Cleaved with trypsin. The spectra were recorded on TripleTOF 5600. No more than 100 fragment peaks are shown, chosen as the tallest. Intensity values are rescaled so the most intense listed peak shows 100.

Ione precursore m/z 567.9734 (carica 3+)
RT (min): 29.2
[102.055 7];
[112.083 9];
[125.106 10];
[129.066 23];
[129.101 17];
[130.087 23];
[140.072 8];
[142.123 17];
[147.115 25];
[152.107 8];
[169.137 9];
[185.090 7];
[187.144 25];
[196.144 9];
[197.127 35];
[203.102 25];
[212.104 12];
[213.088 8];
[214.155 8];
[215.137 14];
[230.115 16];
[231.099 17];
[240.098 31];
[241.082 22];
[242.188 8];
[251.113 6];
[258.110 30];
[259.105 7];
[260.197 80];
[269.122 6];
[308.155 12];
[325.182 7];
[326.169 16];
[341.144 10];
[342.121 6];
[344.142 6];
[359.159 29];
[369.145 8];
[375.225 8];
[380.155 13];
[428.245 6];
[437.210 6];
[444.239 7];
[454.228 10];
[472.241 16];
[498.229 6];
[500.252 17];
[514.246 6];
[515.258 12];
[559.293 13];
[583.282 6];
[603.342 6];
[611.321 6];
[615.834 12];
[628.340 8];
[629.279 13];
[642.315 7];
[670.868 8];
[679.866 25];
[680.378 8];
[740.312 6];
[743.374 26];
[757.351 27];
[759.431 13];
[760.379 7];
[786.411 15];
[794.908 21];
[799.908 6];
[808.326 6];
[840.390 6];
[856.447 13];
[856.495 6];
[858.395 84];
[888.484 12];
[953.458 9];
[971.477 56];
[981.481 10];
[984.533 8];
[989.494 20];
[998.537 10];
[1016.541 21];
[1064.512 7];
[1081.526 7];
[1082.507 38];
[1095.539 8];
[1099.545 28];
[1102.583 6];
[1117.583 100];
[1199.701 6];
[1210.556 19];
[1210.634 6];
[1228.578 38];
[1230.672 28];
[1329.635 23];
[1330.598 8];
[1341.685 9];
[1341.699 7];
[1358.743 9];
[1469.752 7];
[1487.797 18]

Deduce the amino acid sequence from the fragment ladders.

Since the precursor at m/z 567.9734 has charge 3+, its neutral mass is 1700.898 Da.

Starting from water plus a proton (19.018), the y series reads from the C-terminus:
y1 147.115: +128.097 = K
y2 260.197: +113.082 = L/I
y3 375.225: +115.028 = D
y5 603.342: +228.117 = perhaps D + L/I, or E + V (order unknown)
y6 759.431: +156.089 = R
y7 888.484: +129.053 = E
y8 1016.541: +128.057 = Q
y9 1117.583: +101.042 = T
y10 1230.672: +113.089 = L/I
y11 1358.743: +128.071 = Q
y12 1487.797: +129.054 = E
Step from the last y ion to MH+: 214.11 = perhaps D + V (order unknown)

In the b series, reading runs from the N-terminus and begins at a proton (1.007):
b2 215.137: +214.130 = perhaps L/I + T (order unknown)
b4 472.241: +257.104 = perhaps A + W, or E + Q (order unknown)

Combined: <214.130>EQLTQER<228.117>DLK. These steps give only the mass of each gap. L is written for L/I.

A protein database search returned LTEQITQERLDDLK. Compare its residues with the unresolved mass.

214.130: LT, 214.132 by calculation
228.117: LD, 228.111 by calculation
Whole peptide: calculated 1700.894 Da, measured 1700.898.

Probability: 0.99
Peak assignments: imm E 102.055; y1-H2O 129.101; y1-NH3 130.087; y1 147.115; a2 187.144; b2-H2O 197.127; b2 215.137; y2-H2O 242.188; y2 260.197; b3-H2O 326.169; int. TEQ-H2O 341.144; int. TEQ 359.159; y3 375.225; b4-H2O 454.228; b4 472.241; y8-NH3(2+) 500.252; int. TQER 515.258; y9(2+) 559.293; y5 603.342; y10(2+) 615.834; y11-H2O(2+) 670.868; y11(2+) 679.866; y6 759.431; y13-NH3(2+) 786.411; y13(2+) 794.908; y7 888.484; y8-H2O 998.537; y8 1016.541; y9 1117.583; y10 1230.672; y11-NH3 1341.699; y11 1358.743; y12-H2O 1469.752; y12 1487.797